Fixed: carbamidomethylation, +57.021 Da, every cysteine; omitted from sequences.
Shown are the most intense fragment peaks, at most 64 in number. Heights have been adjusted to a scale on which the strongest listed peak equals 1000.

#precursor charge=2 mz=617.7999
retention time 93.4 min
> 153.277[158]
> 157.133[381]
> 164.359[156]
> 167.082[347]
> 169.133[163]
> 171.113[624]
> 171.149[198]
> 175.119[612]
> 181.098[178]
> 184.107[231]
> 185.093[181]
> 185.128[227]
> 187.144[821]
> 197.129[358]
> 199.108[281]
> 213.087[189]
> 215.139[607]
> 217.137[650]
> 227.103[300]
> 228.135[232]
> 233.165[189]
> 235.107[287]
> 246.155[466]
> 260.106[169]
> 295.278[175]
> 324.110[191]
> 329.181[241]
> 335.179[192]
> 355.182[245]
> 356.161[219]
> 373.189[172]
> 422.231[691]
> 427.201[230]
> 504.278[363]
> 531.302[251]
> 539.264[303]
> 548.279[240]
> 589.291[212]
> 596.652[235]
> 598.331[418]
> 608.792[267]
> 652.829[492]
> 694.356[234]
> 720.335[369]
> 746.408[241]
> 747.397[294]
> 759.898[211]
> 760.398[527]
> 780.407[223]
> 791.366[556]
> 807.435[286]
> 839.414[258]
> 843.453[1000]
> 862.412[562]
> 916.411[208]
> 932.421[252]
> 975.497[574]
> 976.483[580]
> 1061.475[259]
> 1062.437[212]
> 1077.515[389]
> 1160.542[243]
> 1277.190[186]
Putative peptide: QMLAAMDIDAR, probability 0.99
Modified residues: none
Theoretical neutral mass: 1233.5846 Da
Precursor error: +0.5 ppm
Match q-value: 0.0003
Source protein: Malate dehydrogenase 1 (mdh1, O67655)
Position in protein: 57-67
Measured neutral mass: 1233.585 Da
Peaks accounted for:
ion	m/z
y1	175.119
y2	246.155
y5	589.291
y6	720.335
y7	791.366
y8	862.412
y9	975.497
b2	260.106
b3	373.189
b3-H2O	355.182
b3-NH3	356.161
b4-NH3	427.201
parent-H2O++	608.792

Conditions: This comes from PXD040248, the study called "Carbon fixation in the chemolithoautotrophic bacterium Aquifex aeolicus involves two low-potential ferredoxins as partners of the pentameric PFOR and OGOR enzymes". Origin (species): Aquifex aeolicus. The sample: strain: VF5; material: cells; medium: SME mineral medium with H2/CO2 and thiosulfate; time: late exponential phase; extract: soluble fraction. Digestion enzyme: trypsin. Recorded with HCD fragmentation (instrument: Q Exactive).